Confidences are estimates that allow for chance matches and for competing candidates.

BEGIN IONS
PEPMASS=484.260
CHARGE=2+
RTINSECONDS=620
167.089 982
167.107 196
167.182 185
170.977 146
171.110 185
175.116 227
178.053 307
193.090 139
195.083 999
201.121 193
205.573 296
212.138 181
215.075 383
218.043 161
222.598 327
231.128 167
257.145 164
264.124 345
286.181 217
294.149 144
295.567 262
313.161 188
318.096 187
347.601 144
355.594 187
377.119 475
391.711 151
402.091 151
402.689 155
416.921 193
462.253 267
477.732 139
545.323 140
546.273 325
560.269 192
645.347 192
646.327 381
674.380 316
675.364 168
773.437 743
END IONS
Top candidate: GHVEELRK (90%)
Modifications: none
Share of listed intensity explained: 34%
Bonds covered: 3 of 7
Protein's organism: Gallus gallus
Observed mass: 966.505 Da
Residues the ladder does not order: G1-H2, E5-K8
Assignments: 167.09 = a2 | 195.08 = b2 | 286.18 = y2-NH3 | 294.15 = b3 | 402.69 = b7-NH3++ | 545.32 = y4 | 674.38 = y5 | 773.44 = y6

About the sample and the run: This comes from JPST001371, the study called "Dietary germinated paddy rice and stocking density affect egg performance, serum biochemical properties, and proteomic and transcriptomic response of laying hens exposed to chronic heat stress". The material is from Gallus gallus. Sample details: strain: Hy-line Brown; material: serum; heat stress: chronic cyclic 27-35 °C; method: nanoLC-MS/MS Q-TOF positive mode. Digested with trypsin.